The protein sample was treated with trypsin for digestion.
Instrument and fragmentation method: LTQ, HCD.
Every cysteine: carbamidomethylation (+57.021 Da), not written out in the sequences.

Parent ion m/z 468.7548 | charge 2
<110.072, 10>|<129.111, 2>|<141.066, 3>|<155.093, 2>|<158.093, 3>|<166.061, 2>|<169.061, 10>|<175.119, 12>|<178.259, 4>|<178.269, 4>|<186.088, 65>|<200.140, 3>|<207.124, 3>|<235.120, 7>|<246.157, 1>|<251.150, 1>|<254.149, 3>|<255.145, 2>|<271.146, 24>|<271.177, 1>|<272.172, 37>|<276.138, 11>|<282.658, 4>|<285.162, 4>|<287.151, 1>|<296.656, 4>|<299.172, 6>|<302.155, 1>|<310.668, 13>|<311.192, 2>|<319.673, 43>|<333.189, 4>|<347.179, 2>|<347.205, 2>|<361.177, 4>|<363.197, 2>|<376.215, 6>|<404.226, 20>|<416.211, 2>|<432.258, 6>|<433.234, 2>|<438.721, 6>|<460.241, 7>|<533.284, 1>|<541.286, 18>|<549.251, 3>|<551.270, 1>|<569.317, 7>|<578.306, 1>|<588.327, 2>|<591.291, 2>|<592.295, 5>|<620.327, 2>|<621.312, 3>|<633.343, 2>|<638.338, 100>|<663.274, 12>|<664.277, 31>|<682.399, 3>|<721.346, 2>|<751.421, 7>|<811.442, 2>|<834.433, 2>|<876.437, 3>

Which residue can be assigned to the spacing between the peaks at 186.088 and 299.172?
Spacing 113.084 -> leucine or isoleucine (L/I), residue mass 113.084.

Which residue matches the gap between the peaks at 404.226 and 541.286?
The match is histidine (H): gap 137.060, residue mass 137.059.

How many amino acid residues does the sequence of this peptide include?
The peptide is 9 residues long.

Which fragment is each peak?
* 175.119 = y1 +R
* 246.157 = y2 +A
* 347.205 = y3 +T
* 404.226 = y4 +G
* 541.286 = y5 +H
* 271.146 = y5++
* 638.338 = y6 +P
* 319.673 = y6++
* 751.421 = y7 +L
* 376.215 = y7++
* 433.234 = y8++ +N
* 186.088 = b2 +AN
* 299.172 = b3 +L
* 533.284 = b5 +PH
* 620.327 = y6-H2O
* 621.312 = y6-NH3
* 310.668 = y6-H2O++
* 169.061 = b2-NH3
* 158.093 = a2
* 271.177 = a3
* 460.241 = parent-NH3++
* 207.124 = int PH-CO
* 235.120 = int PH
* 110.072 = Imm-H

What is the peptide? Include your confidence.
- ANLPHGTAR	almost certain, 99%

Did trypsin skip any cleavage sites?
No missed sites.